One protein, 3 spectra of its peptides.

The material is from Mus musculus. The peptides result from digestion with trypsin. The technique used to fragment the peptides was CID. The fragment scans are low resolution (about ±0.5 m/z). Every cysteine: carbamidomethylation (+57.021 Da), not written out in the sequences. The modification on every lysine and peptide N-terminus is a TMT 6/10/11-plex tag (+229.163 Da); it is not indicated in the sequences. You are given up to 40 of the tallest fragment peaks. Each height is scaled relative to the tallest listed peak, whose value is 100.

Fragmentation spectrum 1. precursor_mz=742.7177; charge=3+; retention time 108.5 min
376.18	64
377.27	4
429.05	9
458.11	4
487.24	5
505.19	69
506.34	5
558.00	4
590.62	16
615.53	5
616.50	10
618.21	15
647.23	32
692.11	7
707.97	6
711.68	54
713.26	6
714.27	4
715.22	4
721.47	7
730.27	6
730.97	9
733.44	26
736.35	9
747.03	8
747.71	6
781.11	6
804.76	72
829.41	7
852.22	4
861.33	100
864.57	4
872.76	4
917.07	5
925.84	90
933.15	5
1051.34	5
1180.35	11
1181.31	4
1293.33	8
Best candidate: DLSFCQAELEADLEK
Est. probability: 0.99
Ion assignments:
  376.18 y1
  505.19 y2
  618.21 y3
  733.44 y4
  458.11 b2
  692.11 b4
  1051.34 b7
  1180.35 b8
  590.62 b8(2+)
  1293.33 b9
  647.23 b9(2+)
  711.68 b10(2+)
  747.03 b11(2+)
  804.76 b12(2+)
  861.33 b13(2+)
  925.84 b14(2+)
  487.24 y2-H2O
  377.27 y1 isotope
  506.34 y2 isotope
  1181.31 b8 isotope

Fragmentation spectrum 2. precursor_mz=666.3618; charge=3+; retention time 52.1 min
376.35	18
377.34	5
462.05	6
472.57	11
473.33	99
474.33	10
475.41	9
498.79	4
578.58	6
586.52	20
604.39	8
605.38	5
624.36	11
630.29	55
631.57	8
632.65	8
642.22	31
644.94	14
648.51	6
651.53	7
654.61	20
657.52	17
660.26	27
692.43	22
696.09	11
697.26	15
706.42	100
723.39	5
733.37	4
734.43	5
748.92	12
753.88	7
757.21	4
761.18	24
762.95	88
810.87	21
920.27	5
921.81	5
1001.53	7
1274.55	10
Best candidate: GELGASQEGSEHIPK
Est. probability: 0.99
Ion assignments:
  376.35 y1
  473.33 y2
  586.52 y3
  723.39 y4
  498.79 y7(2+)
  657.52 b5
  1001.53 b8
  1274.55 b11
  762.95 b13(2+)
  753.88 b13-H2O(2+)
  706.42 y11(2+) or b12(2+)
  377.34 y1 isotope
  474.33 y2 isotope

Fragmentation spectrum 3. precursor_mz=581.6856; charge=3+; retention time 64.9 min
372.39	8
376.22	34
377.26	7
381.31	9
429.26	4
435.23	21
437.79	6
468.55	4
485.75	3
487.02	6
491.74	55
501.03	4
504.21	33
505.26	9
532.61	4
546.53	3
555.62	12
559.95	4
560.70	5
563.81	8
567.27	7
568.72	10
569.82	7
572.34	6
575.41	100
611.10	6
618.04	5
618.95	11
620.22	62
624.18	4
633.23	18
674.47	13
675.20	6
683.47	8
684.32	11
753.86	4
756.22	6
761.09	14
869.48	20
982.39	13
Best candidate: LSAPSALLQEQK
Est. probability: 0.99
Ion assignments:
  376.22 y1
  504.21 y2
  633.23 y3
  761.09 y4
  381.31 y4(2+)
  437.79 y5(2+)
  501.03 b3
  756.22 b6
  869.48 b7
  435.23 b7(2+)
  982.39 b8
  491.74 b8(2+)
  555.62 b9(2+)
  620.22 b10(2+)
  684.32 b11(2+)
  377.26 y1 isotope
  505.26 y2 isotope

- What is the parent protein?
  Sorbin and SH3 domain-containing protein 1 (Sorbs1, Q62417).

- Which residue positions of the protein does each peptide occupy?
  DLSFCQAELEADLEK (374-388), LSAPSALLQEQK (532-543), GELGASQEGSEHIPK (661-675).

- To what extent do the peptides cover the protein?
  The covered part amounts to 42 of 1290 residues (3%).